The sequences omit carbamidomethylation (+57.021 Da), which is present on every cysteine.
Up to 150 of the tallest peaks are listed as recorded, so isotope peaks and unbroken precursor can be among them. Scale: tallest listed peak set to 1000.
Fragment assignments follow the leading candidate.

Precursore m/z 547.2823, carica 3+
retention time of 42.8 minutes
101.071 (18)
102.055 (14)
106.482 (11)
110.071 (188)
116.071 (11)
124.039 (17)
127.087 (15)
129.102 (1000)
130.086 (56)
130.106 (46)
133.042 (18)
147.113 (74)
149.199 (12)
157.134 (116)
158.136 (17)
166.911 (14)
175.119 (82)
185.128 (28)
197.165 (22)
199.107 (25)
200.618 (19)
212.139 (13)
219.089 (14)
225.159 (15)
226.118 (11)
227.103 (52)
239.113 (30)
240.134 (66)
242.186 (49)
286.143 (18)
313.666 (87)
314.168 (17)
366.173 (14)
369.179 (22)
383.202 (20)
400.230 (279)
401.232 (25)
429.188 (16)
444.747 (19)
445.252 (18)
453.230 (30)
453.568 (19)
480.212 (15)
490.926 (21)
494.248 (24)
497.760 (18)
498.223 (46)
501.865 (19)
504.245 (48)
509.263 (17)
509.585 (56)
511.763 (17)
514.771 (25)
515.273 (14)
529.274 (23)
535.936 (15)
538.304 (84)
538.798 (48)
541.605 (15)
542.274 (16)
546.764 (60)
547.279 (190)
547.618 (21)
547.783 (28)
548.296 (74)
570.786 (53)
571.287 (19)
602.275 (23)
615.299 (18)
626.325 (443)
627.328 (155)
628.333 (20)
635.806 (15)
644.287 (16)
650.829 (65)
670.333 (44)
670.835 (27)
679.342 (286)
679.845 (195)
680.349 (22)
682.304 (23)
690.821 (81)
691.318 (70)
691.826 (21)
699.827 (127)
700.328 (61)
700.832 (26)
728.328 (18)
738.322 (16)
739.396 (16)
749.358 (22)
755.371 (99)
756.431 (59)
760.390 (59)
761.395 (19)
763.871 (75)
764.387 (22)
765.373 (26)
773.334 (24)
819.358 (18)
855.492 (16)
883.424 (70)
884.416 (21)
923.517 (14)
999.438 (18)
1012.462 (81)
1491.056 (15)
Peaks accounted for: 101.071 -> Imm-Q, 102.055 -> Imm-E, 175.119 -> y1+, 200.618 -> y3++, 225.159 -> b2-NH3+, 242.186 -> b2+, 313.666 -> y5++, 314.168 -> y5++ 13C, 369.179 -> y6-H2O++, 383.202 -> y3-NH3+, 400.230 -> y3+, 401.232 -> y3+ 13C, 498.223 -> y8-NH3++, 509.585 -> y12+++, 529.274 -> y4+, 541.605 -> precursor-NH3+++, 547.279 -> precursor+++, 547.618 -> precursor+++ 13C, 570.786 -> y9++, 571.287 -> y9++ 13C, 626.325 -> y5+, 627.328 -> y5+ 13C, 628.333 -> y5+ 13C2, 690.821 -> y11-H2O++, 691.318 -> y11-H2O++ 13C, 699.827 -> y11++, 700.328 -> y11++ 13C, 700.832 -> y11++ 13C2, 739.396 -> b6-H2O+, 755.371 -> y6+, 763.871 -> y12++, 883.424 -> y7+, 1012.462 -> y8+
Match: LKEEKEQEPEPQR - 99%
Molecular formula: C69H114N20O26; Theoretical neutral mass: 1638.8213 Da; Share of listed intensity explained: 40%; Cleavages seen: 10 of 12; From protein: Leucine-rich repeat-containing protein 23 (LRRC23, Q53EV4)

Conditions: Organism: Homo sapiens. Experimental condition: material: ejaculated spermatozoa. Digestion was done with trypsin. The fragmentation method was HCD.